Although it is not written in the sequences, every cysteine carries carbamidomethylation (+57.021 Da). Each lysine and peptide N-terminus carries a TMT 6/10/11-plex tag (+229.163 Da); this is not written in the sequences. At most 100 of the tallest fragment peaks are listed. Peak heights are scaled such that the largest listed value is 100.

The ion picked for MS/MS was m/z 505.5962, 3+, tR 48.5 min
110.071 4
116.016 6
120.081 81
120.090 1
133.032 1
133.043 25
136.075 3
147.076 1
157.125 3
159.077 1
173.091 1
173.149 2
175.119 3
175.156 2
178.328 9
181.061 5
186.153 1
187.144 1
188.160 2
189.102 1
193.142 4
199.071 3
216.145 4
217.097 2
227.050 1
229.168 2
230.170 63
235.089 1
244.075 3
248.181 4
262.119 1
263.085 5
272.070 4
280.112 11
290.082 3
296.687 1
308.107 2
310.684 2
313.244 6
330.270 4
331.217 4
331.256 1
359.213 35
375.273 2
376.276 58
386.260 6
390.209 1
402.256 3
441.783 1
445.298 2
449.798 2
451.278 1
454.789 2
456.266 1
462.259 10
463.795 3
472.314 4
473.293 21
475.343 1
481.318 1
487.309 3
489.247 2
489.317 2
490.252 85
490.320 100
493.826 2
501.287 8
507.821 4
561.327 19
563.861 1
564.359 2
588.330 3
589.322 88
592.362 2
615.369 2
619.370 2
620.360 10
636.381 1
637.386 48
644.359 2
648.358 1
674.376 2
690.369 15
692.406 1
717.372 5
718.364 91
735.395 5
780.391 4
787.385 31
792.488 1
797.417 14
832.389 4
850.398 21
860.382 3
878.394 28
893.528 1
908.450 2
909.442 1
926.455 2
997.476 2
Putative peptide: EMVECFNK (0.99)
Monoisotopic mass: 1513.7675 Da | Precursor mass error: -0.5 ppm | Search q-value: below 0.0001 | Protein: Delta(3,5)-Delta(2,4)-dienoyl-CoA isomerase, mitochondrial (ECH1, Q13011) | Position in protein: 88-95 | Neutral mass: 1513.767 Da | Residues whose order the peaks leave open: none
Annotated peaks: 376.276: y1, 490.320: y2, 637.386: y3, 797.417: y4, 926.455: y5, 359.213: b1, 490.252: b2, 589.322: b3, 718.364: b4, 878.394: b5, 473.293: y2-NH3, 620.360: y3-NH3, 310.684: y3-NH3++, 780.391: y4-NH3, 908.450: y5-H2O, 909.442: y5-NH3, 860.382: b5-H2O, 331.217: a1, 462.259: a2, 561.327: a3, 690.369: a4, 850.398: a5, 262.119: int FN, 272.070: int EC-H2O, 280.112: int CF-CO, 290.082: int EC, 308.107: int CF, 120.081: imm F, 133.043: imm C(cam), 230.170: cleaved tag

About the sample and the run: Taxonomy: Homo sapiens. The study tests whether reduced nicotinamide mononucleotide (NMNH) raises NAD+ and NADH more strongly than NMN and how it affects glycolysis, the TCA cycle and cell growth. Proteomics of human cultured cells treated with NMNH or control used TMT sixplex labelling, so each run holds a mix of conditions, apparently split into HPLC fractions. Sample conditions: material: cultured cells. Digest: trypsin. Recorded with HCD fragmentation (instrument: Orbitrap Fusion Lumos).